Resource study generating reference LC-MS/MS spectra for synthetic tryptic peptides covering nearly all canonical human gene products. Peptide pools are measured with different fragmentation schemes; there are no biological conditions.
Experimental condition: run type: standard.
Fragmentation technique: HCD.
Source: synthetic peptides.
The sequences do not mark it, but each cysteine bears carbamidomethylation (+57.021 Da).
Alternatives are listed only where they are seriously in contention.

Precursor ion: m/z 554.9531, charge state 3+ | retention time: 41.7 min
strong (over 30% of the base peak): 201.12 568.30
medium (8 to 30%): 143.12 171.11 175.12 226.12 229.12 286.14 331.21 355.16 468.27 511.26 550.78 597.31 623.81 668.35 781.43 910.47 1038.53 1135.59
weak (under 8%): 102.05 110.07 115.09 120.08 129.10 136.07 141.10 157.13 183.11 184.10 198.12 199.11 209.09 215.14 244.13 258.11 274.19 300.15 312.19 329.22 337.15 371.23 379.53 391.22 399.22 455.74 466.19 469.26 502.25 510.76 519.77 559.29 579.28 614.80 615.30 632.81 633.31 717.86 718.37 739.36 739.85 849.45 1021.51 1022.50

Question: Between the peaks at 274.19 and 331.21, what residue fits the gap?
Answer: The separation is 57.02, consistent with glycine (G) at residue mass 57.02.

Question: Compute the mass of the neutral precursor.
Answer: With 1.00728 as the proton mass, (m/z − 1.00728) × 3 = 1661.837 Da.

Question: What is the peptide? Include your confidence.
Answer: DLGLEPQELAEHGVR (99%)

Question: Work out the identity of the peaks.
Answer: y1+ = 175.12; y2+ = 274.19; y3+ = 331.21; y4+ = 468.27; y5+ = 597.31; y6+ = 668.35; y7+ = 781.43; y7++ = 391.22; y8+ = 910.47; y8++ = 455.74; y9+ = 1038.53; y9++ = 519.77; y10+ = 1135.59; y10++ = 568.30; y11++ = 632.81; y13++ = 717.86; b2+ = 229.12; b3+ = 286.14; b4+ = 399.22; y9-NH3+ = 1021.51; y9-H2O++ = 510.76; y9-NH3++ = 511.26; y10-H2O++ = 559.29; y11-H2O++ = 623.81; a2+ = 201.12; a4+ = 371.23; int LG-CO = 143.12; int LG = 171.11; int PQ-CO = 198.12; int PQ = 226.12; int QE = 258.11; int GLE = 300.15; int EPQ-H2O = 337.15; int EPQ = 355.16; immonium E = 102.05; immonium H = 110.07; y11++ isotope = 633.31

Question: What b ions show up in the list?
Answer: b2, b3 and b4.